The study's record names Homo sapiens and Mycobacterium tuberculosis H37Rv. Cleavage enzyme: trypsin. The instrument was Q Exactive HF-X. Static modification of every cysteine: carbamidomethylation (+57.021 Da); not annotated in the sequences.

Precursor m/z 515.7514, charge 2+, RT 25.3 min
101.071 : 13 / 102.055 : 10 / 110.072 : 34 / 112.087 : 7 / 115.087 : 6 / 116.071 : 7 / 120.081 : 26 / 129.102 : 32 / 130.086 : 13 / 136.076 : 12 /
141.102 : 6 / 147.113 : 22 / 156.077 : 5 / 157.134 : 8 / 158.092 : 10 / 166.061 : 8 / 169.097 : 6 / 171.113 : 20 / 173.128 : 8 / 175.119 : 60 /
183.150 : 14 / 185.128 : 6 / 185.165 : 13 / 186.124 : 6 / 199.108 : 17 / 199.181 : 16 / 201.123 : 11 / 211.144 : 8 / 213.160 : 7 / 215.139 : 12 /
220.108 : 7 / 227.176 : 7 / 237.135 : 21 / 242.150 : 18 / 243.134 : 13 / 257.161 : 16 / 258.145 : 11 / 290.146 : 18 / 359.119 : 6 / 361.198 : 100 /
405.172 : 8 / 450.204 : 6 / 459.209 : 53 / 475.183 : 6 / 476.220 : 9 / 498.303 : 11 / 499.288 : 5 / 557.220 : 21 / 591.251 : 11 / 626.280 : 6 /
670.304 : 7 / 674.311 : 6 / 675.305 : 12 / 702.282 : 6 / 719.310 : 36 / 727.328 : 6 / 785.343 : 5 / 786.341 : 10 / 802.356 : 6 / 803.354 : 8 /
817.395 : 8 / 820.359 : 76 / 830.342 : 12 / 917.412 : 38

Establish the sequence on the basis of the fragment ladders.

Precursor m/z = 515.7514, charge = 2+, neutral mass = 1029.488 Da.

Series: y; read from: C-terminus; start: water plus a proton (19.018):
y1 175.119: +156.101 = R
y2 361.198: +186.079 = W
y3 476.220: +115.022 = D
y4 591.251: +115.031 = D
y5 719.310: +128.059 = Q
y6 820.359: +101.049 = T
y7 917.412: +97.053 = P
MH+ exceeds the last y ion by 113.08, corresponding to L/I

Reading the b ions from the N-terminus, with a proton (1.007) as the start:
b2 211.144: +210.137 = possibly L/I + P (order not shown)
b 670.304: +459.160 = a gap, not read here
MH+ less water exceeds the last b ion by 342.18, corresponding to possibly R + W (order not shown)

Result: IPTQDDWR, 1029.488 Da (calculated). These steps cannot tell L from I.

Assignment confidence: 99%
Peaks accounted for: 101.071 [Q immonium] | 112.087 [R-NH3 immonium] | 158.092 [y1-NH3] | 171.113 [PT-CO internal] | 175.119 [y1] | 183.150 [a2] | 199.108 [PT internal] | 211.144 [b2] | 359.119 [QDD internal] | 361.198 [y2] | 450.204 [y7-H2O 2+] | 459.209 [y7 2+] | 476.220 [y3] | 557.220 [PTQDD internal] | 591.251 [y4] | 670.304 [b6] | 702.282 [y5-NH3] | 719.310 [y5] | 820.359 [y6] | 917.412 [y7]